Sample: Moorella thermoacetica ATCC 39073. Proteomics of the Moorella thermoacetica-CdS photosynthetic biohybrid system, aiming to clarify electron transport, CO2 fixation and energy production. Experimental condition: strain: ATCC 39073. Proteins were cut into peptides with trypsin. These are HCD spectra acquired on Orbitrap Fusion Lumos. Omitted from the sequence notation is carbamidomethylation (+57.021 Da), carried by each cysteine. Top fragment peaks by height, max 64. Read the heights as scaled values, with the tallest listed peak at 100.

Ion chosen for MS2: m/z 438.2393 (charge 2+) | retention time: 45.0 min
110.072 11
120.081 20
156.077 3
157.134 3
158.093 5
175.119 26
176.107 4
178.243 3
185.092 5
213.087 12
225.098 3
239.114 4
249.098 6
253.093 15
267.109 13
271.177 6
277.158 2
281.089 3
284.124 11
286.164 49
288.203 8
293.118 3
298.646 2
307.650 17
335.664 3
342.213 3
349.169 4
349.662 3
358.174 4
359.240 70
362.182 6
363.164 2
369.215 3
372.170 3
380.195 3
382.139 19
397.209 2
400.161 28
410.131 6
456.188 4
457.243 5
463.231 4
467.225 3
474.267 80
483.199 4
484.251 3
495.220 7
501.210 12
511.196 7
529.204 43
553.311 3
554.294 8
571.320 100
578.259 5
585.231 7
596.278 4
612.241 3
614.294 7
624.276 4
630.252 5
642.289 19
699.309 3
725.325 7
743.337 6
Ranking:
* [-17.0265]-QHLPELR (probable, 90%)
Modifications: cyclisation to pyroglutamate on the N-terminus | Chemical formula: C39H62N12O11 | Calculated mass: 874.4661 Da | Precursor mass error: -2.3 ppm | Intensity explained: 9%
Matched peaks: 175.119 is y1; 110.072 is H immonium; 288.203 is y2; 362.182 is b3; 271.177 is y2-NH3; 249.098 is b2; 158.093 is y1-NH3
Further peaks fit a co-eluting peptide: FDHELTPDALR [z=3] - 359.240 is y3; 400.161 is b3; 474.267 is y4; 529.204 is b4; 571.320 is y5; 642.289 is b5; 743.337 is b6